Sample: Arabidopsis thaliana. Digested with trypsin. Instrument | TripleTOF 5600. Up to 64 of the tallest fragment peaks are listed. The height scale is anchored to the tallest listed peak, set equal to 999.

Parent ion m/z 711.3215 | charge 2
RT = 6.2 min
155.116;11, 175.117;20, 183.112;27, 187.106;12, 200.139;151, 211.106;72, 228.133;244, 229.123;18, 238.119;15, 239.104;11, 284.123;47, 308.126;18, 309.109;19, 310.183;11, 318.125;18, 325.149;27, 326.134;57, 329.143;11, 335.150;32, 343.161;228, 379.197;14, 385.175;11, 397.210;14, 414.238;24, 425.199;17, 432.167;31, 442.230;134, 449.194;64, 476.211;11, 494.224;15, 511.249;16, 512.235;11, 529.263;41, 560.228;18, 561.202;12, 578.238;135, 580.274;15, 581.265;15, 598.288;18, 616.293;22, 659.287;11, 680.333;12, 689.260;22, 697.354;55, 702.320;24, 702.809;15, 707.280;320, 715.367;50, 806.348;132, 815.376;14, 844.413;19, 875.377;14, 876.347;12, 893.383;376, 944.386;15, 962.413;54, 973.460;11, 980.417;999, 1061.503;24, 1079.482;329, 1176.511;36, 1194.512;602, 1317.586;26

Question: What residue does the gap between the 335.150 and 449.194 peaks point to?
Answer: Measured gap 114.044 versus residue mass 114.043: a match to asparagine (N).

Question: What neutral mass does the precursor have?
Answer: 1420.628 Da, which is the difference m/z − 1.00728 multiplied by 2.

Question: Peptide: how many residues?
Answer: 12 residues in total.

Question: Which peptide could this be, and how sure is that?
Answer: {"NLDVSSVEENC(+57.02)R": 0.99}

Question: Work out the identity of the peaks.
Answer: 175.117 (y1), 187.106 (int. VS), 200.139 (a2), 211.106 (b2-NH3), 228.133 (b2), 318.125 (y2-NH3), 325.149 (b3-H2O), 326.134 (b3-NH3), 335.150 (y2), 343.161 (b3), 414.238 (a4), 425.199 (b4-NH3), 432.167 (y3-NH3), 442.230 (b4), 449.194 (y3), 511.249 (b5-H2O), 512.235 (b5-NH3), 529.263 (b5), 560.228 (y4-H2O), 561.202 (y4-NH3), 578.238 (y4), 598.288 (b6-H2O), 616.293 (b6), 689.260 (y5-H2O), 697.354 (b7-H2O), 702.320 (p-H2O++), 702.809 (p-NH3++), 707.280 (y5), 715.367 (b7), 806.348 (y6), 844.413 (b8), 875.377 (y7-H2O), 876.347 (y7-NH3), 893.383 (y7), 962.413 (y8-H2O), 973.460 (b9), 980.417 (y8), 1079.482 (y9), 1176.511 (y10-H2O), 1194.512 (y10)

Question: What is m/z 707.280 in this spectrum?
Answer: mz=707.280; ion=y5; description=the last 5 residues (EENCR), charge 1+